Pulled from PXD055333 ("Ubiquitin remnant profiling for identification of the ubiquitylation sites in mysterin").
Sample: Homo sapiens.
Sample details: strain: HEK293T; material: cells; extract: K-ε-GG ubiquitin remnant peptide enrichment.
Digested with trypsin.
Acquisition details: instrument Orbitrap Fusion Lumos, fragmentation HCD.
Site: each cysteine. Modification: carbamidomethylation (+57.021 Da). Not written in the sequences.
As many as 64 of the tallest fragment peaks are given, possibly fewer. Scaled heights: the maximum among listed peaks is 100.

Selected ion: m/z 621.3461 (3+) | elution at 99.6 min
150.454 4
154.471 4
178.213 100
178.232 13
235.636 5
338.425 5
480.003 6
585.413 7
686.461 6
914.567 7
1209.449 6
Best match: K(gg)AAMTSLMDLTLLLAR
Reliability: 60%
Measured neutral mass: 1861.016 Da
Explained peaks: 585.41 = y5; 686.46 = y6; 914.57 = y8